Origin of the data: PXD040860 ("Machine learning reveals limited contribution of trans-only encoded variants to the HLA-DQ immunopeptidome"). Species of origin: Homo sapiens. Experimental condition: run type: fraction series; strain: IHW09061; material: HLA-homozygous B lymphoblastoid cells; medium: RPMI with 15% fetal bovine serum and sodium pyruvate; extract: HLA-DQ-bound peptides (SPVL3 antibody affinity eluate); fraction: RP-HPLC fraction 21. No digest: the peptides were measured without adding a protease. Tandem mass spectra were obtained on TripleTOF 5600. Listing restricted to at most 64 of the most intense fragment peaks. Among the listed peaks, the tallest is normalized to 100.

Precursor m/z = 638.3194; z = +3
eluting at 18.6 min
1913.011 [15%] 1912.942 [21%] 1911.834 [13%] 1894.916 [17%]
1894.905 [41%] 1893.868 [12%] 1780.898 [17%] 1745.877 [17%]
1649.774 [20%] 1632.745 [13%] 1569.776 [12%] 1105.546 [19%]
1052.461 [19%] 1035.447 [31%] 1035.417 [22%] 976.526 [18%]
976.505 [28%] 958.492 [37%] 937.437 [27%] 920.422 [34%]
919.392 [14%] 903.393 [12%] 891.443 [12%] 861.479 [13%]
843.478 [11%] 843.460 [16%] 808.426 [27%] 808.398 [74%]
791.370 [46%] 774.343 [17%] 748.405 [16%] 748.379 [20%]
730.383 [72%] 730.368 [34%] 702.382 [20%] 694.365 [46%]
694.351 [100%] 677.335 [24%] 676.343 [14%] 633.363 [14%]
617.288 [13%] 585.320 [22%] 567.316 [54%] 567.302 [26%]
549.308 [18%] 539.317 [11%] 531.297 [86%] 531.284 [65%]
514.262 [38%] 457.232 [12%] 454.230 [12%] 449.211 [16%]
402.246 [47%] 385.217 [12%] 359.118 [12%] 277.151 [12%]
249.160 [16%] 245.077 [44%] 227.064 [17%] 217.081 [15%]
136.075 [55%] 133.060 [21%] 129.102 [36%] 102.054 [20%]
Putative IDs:
1. EDVKIYLDENYERIN, 99%
Chemical formula: C84H129N21O30
Calculated monoisotopic mass: 1911.9214 Da
Matched intensity: 65%
Protein match: Integral membrane protein 2C (ITM2C, Q9NQX7)
Residues: 116-130
Neutral mass: 1911.936 Da
Stretches of unproven order: E1-D2, K4-I5, R13-I14
Annotation:
694.35,y5
808.40,y6
730.38,b6-H2O
531.28,y4
136.08,immonium Y
567.32,b5-H2O
402.25,y3
791.37,y6-NH3
245.08,b2
514.26,y4-NH3
958.49,b8-H2O
920.42,y7-NH3
1035.45,y8-NH3
976.51,b8
937.44,y7
677.34,y5-NH3
585.32,b5
1912.94,p
133.06,y1
1649.77,b13-H2O
748.38,b6
102.05,a1
1052.46,y8
1105.55,b9
227.06,b2-H2O
1780.90,b14
843.46,b7-H2O
449.21,int. YER
249.16,int. IY-CO
217.08,a2
676.34,y5-H2O
861.48,b7
1569.78,y12
359.12,int. DEN
277.15,int. IY
385.22,y3-NH3
454.23,b4-H2O